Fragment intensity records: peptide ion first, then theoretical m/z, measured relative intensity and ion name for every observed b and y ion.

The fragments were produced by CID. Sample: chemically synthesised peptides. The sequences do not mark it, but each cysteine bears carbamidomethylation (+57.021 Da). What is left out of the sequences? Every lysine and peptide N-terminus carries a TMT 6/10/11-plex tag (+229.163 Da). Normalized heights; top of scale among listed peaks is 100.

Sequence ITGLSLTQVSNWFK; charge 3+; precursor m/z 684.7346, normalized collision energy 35
343.254 13 b1
376.276 100 y1
412.237 2 y4^2+
444.302 4 b2
501.323 2 b3
505.287 11 y6^2+
523.344 100 y2
569.316 9 y7^2+
614.407 18 b4
619.840 11 y8^2+
676.382 18 y9^2+
701.440 4 b5
709.423 29 y3
719.898 2 y10^2+
814.524 16 b6
823.466 9 y4
910.498 29 y5
915.571 4 b7
1009.567 4 y6
1043.630 11 b8
1142.698 7 b9
1229.730 2 b10
1343.773 2 b11

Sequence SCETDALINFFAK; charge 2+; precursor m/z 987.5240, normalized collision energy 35
317.202 2 b1
376.276 15 y1
447.313 17 y2
477.233 4 b2
594.381 19 y3
606.275 16 b3
707.323 8 b4
741.450 18 y4
822.350 100 b5
855.493 49 y5
893.387 31 b6
968.577 27 y6
1006.471 34 b7
1081.661 14 y7
1119.555 36 b8
1152.698 73 y8
1233.598 18 b9
1267.725 10 y9
1368.772 16 y10
1380.667 15 b10
1497.815 4 y11
1527.735 12 b11
1598.772 13 b12
1657.846 6 y12

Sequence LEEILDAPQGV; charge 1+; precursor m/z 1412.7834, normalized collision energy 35
472.297 2 b2
601.339 12 b3
714.424 14 b4
827.508 14 b5
941.494 2 y9
942.535 100 b6
1013.572 84 b7
1110.624 3 b8
1238.683 7 b9
1295.704 8 b10

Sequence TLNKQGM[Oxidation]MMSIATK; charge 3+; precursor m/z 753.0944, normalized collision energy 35
376.276 67 y1
477.323 67 y2
522.334 33 b5^2+
548.361 100 y3
624.363 33 b7^2+
661.445 33 y4
689.883 67 b8^2+
798.919 67 b10^2+
855.461 67 b11^2+
879.517 33 y6
890.980 67 b12^2+
1010.558 33 y7

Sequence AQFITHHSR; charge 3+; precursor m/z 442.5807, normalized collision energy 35
131.579 2 y2^2+
175.119 22 y1
200.109 5 y3^2+
262.151 14 y2
268.638 28 y4^2+
301.207 4 b1
319.162 24 y5^2+
375.704 5 y6^2+
399.210 76 y3
429.266 40 b2
449.238 2 y7^2+
464.266 13 b6^2+
513.267 11 y8^2+
532.796 15 b7^2+
536.269 53 y4
576.334 100 b3
637.316 70 y5
689.418 28 b4
750.401 4 y6
790.466 20 b5
927.525 5 b6